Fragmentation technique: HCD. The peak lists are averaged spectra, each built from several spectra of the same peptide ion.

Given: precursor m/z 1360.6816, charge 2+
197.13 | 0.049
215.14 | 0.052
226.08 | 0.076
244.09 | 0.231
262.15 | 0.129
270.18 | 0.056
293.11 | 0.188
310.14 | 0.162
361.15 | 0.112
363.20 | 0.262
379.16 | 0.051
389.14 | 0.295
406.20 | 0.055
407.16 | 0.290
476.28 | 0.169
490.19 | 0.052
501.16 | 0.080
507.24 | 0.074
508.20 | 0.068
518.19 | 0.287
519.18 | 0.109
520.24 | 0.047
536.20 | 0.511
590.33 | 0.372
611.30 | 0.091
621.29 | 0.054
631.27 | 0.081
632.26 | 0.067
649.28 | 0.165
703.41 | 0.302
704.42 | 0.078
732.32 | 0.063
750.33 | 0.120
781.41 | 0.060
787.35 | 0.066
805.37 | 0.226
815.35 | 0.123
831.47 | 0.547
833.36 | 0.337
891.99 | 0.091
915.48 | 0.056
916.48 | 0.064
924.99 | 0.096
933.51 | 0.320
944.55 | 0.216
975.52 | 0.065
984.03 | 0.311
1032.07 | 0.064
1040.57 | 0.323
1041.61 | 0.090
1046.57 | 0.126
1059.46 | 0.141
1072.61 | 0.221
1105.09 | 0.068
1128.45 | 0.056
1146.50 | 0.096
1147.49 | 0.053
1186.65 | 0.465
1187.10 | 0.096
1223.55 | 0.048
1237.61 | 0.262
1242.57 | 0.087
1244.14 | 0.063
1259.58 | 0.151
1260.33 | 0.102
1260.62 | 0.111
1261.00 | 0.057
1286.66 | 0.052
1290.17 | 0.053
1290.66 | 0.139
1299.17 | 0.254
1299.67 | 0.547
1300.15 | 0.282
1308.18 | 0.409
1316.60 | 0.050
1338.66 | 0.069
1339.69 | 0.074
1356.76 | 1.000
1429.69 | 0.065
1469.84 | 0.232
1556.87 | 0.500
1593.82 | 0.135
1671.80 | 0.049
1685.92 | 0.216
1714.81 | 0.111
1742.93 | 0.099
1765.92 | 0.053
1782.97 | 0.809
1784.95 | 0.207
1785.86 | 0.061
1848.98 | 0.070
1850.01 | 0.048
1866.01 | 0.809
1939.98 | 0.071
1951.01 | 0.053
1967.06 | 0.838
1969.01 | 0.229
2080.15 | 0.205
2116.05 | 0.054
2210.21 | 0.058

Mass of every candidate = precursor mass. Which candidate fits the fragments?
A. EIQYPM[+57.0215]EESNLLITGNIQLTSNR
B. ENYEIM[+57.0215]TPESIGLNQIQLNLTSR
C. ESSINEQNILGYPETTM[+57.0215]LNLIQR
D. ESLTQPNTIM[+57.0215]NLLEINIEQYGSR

ENYEIM[+57.0215]TPESIGLNQIQLNLTSR (B). The b and y ion matches total 3 for A, 19 for B, 1 for C and 3 for D.

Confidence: secure, 98%
Peaks accounted for: 197.13 internal-LT-H2O | 215.14 internal-LT | 226.08 b2-H2O | 244.09 b2 | 262.15 y2 | 293.11 internal-YE | 363.20 y3 | 379.16 a3 | 389.14 b3-H2O | 406.20 internal-YEI | 407.16 b3 | 476.28 y4 | 508.20 a4 | 518.19 b4-H2O | 520.24 internal-NYEI | 536.20 b4 | 590.33 y5 | 621.29 a5 | 631.27 b5-H2O | 632.26 b5-NH3 | 649.28 b5 | 703.41 y6 | 704.42 y6 iso1 | 831.47 y7 | 891.99 y16^2+ | 933.51 y17-H2O^2+ | 944.55 y8 | 1072.61 y9 | 1186.65 y10 | 1356.76 y12 | 1469.84 y13 | 1556.87 y14 | 1685.92 y15 | 1782.97 y16 | 1866.01 y17-H2O